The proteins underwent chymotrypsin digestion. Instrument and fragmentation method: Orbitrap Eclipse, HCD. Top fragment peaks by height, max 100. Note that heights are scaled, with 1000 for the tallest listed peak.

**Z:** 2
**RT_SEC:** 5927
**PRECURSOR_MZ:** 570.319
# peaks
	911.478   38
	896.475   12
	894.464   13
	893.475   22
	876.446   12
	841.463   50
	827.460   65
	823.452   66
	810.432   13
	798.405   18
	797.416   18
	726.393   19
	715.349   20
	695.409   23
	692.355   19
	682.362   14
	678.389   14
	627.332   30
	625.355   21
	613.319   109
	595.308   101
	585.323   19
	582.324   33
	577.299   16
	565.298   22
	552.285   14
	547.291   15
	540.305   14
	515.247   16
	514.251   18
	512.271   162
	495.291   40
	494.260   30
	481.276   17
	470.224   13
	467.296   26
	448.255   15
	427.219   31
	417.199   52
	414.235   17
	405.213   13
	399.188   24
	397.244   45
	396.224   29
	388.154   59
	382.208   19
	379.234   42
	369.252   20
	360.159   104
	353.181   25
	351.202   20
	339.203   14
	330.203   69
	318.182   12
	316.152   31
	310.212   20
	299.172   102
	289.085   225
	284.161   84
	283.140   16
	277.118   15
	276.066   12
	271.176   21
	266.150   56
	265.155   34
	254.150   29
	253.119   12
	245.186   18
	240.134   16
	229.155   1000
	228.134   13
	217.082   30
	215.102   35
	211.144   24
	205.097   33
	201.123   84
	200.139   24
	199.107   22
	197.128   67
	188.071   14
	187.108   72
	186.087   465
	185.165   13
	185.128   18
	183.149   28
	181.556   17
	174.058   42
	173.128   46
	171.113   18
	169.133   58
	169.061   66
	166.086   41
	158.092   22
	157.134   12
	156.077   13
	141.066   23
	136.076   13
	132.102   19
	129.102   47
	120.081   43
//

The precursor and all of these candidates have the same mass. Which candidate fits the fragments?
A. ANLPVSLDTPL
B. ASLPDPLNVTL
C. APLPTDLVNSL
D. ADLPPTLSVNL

Select A (ANLPVSLDTPL). Count the b and y ions that match: 12 for A, 1 for B, 3 for C and 3 for D.

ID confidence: 0.99
Fragment matches: 132.102 = y1 | 229.155 = y2 | 330.203 = y3 | 841.463 = y8 | 186.087 = b2 | 299.172 = b3 | 396.224 = b4 | 495.291 = b5 | 582.324 = b6 | 695.409 = b7 | 810.432 = b8 | 911.478 = b9 | 211.144 = y2-H2O | 427.219 = y4-H2O | 540.305 = y5-H2O | 627.332 = y6-H2O | 823.452 = y8-H2O | 169.061 = b2-NH3 | 565.298 = b6-NH3 | 678.389 = b7-NH3 | 893.475 = b9-H2O | 894.464 = b9-NH3 | 158.092 = a2 | 271.176 = a3 | 467.296 = a5 | 169.133 = int PV-CO | 171.113 = int TP-CO | 173.128 = int SL-CO | 187.108 = int VS | 197.128 = int PV | 199.107 = int TP | 200.139 = int NL-CO | 201.123 = int SL | 217.082 = int DT | 228.134 = int NL | 266.150 = int PVS-H2O | 284.161 = int PVS | 310.212 = int LPV | 316.152 = int SLD | 397.244 = int LPVS | 417.199 = int SLDT | 512.271 = int PVSLD | 613.319 = int PVSLDT